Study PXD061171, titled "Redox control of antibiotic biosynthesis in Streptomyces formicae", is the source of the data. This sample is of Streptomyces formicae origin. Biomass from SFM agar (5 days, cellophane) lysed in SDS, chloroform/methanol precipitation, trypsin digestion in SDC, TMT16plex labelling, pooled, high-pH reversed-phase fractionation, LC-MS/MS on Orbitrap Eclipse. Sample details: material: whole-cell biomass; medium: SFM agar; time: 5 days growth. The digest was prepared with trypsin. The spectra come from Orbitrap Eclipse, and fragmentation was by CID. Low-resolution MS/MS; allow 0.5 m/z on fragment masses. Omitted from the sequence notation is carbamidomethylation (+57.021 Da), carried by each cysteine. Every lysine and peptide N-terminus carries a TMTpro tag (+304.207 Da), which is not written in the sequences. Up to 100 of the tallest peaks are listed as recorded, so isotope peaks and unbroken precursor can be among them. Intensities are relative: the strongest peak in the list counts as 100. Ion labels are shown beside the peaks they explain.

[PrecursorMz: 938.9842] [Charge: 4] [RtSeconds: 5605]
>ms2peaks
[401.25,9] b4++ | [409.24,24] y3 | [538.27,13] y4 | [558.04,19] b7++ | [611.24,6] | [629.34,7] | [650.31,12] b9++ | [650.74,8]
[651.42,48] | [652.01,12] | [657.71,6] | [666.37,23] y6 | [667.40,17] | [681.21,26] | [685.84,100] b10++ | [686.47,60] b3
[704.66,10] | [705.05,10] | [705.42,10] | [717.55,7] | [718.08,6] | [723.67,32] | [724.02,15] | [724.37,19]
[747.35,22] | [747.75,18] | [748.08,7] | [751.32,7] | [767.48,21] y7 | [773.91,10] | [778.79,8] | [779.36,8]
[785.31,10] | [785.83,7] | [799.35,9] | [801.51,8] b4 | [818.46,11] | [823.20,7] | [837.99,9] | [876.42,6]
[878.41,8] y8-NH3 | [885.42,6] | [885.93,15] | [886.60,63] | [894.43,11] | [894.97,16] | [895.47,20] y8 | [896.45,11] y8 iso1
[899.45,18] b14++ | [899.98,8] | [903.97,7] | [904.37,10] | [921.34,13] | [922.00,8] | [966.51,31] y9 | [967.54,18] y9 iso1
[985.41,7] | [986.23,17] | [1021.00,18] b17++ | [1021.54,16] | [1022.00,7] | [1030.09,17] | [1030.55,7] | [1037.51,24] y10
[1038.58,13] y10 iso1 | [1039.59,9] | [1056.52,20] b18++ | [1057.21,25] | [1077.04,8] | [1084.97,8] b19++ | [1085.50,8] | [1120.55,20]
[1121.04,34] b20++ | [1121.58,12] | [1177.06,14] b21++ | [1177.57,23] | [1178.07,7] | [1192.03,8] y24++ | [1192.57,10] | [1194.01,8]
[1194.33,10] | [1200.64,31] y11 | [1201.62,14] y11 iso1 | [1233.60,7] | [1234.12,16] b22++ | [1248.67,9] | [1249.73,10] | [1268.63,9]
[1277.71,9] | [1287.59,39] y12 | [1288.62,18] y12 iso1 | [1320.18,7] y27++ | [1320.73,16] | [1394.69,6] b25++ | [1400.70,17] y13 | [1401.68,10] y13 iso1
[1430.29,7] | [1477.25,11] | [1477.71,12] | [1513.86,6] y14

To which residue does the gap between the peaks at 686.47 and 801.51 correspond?
Between the peaks lies a gap of 115.04, matching aspartate (D), for which the residue mass is 115.03.

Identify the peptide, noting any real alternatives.
RPQDPTDNAAPSGWTAAAGALLSYAAQTGAEPHR, probability 0.90

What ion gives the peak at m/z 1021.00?
For m/z 1021.00, the assignment is b17++: the first 17 residues (RPQDPTDNAAPSGWTAA), charge 2+.

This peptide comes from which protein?
Thymidylate kinase (KY5_5111, A0A291QEJ7), residues 535 to 568.

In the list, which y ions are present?
y3, y4, y6, y7, y8, y9, y10, y11, y12, y13, y14, y24 and y27.

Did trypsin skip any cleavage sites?
Zero.